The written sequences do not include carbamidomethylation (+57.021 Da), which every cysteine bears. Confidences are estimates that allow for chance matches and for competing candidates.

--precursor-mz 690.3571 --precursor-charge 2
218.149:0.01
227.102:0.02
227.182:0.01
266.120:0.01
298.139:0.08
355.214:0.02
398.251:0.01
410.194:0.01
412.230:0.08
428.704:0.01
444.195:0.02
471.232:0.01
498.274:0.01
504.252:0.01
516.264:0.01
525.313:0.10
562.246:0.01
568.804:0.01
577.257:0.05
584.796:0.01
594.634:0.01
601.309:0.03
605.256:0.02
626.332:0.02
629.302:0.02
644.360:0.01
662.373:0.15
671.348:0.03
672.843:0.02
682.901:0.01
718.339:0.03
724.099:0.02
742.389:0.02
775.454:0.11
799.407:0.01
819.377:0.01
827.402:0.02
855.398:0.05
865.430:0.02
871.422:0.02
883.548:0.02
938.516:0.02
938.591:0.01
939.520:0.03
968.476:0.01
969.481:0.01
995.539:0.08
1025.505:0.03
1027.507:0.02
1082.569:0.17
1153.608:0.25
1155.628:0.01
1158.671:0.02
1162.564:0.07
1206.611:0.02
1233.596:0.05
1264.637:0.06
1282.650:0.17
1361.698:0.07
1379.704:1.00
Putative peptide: PEASGYLHIGHAK, probability 0.99
Modified residues: none | Elemental formula: C62H94N18O18 | Explained intensity: 82% | Bonds covered: 12 of 12 | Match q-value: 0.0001 | Taxon: Mus musculus | Precursor neutral mass: 1378.700 Da | Residues the ladder does not order: none
Peaks accounted for:
  218.149 y2
  412.230 y4
  525.313 y5
  662.373 y6
  775.454 y7
  938.516 y8
  995.539 y9
  498.274 y9^2+
  1082.569 y10
  1153.608 y11
  1282.650 y12
  227.102 b2
  298.139 b3
  605.256 b6
  718.339 b7
  855.398 b8
  968.476 b9
  1025.505 b10
  1162.564 b11
  1233.596 b12
  1264.637 y12-H2O
  504.252 b10-H2O^2+
  577.257 a6
  827.402 a8
  1379.704 parent
  471.232 int. GYLH

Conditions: The sample material stems from Mus musculus. Conditions of this sample: treatment: proximity-dependent biotinylation of Lima1 interactors; extract: anti-biotin antibody enrichment of biotinylated peptides. Protease used: trypsin. Note that the instrument was timsTOF Pro. Multiply charged fragments may be listed at their singly charged m/z, since the data were charge-deconvoluted.